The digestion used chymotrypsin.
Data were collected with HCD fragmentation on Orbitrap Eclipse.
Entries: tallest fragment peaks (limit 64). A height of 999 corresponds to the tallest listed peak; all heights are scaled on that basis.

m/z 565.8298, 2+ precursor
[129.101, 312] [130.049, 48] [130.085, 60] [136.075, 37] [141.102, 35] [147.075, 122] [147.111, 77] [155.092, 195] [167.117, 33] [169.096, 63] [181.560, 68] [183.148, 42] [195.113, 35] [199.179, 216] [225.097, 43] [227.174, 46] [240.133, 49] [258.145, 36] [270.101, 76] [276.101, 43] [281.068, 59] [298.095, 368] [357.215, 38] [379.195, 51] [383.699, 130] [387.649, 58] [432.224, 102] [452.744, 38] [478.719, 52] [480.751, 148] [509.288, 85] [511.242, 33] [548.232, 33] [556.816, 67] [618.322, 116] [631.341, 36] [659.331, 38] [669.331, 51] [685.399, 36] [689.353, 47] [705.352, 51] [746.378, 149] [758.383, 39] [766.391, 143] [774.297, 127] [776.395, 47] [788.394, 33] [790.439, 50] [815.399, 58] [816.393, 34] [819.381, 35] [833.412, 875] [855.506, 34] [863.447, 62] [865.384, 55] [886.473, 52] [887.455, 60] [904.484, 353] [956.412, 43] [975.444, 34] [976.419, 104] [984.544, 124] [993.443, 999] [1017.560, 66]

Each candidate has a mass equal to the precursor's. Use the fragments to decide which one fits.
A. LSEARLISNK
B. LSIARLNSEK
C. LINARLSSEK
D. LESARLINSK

LINARLSSEK, option C. Matching b and y ions: 4 for A, 5 for B, 9 for C and 4 for D.

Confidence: 99%
Ions assigned:
  129.101 y1-H2O
  130.085 y1-NH3
  147.111 y1
  199.179 a2
  227.174 b2
  258.145 y2-H2O
  452.744 y8^2
  509.288 y9^2
  556.816 prec-H2O^2
  790.439 y7
  855.506 b8
  886.473 y8-H2O
  887.455 y8-NH3
  904.484 y8
  984.544 b9
  1017.560 y9